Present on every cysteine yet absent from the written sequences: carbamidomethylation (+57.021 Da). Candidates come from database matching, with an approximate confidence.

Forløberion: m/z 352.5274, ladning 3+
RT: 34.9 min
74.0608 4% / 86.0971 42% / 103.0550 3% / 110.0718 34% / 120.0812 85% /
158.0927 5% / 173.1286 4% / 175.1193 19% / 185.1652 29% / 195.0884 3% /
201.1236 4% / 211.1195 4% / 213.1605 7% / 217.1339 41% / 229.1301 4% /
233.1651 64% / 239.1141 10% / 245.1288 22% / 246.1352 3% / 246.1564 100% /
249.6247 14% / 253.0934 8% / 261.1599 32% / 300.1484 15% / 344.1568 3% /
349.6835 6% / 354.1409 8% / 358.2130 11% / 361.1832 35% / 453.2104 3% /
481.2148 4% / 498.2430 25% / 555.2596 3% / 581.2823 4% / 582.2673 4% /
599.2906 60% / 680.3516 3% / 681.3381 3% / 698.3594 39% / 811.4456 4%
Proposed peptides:
1) PFLVTHDAR - 99%
Modified residues: none | Formula: C48H74N14O13 | Precursor error: +4.2 ppm | Share of listed intensity explained: 98% | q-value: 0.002 | Species: Sordaria macrospora | Precursor neutral mass: 1054.560 Da | Cleavage: one end was not made by the enzyme | Order not shown by the fragments: P1-F2
Ions assigned:
- 74.06: T immonium
- 86.10: L/I immonium
- 110.07: H immonium
- 120.08: F immonium
- 158.09: y1-NH3
- 173.13: internal VT-CO
- 175.12: y1
- 185.17: internal LV-CO
- 201.12: internal VT
- 211.12: internal TH-CO
- 213.16: internal LV
- 217.13: a2
- 229.13: y2-NH3
- 233.17: internal FL-CO
- 239.11: internal TH
- 245.13: b2
- 246.16: y2
- 249.62: y4++
- 253.09: internal HD
- 261.16: internal FL
- 300.15: y5++
- 344.16: y3-NH3
- 349.68: y6++
- 354.14: internal THD
- 358.21: b3
- 361.18: y3
- 453.21: internal VTHD
- 481.21: y4-NH3
- 498.24: y4
- 581.28: y5-H2O
- 582.27: y5-NH3
- 599.29: y5
- 680.35: y6-H2O
- 681.34: y6-NH3
- 698.36: y6
- 811.45: y7

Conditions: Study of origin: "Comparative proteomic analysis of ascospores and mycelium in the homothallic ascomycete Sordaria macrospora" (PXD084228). The sample under study is from Sordaria macrospora. Conditions of this sample: genotype: wild type; medium: SWG medium. The digesting enzyme was trypsin. Note that the data were acquired on Q Exactive HF with HCD fragmentation.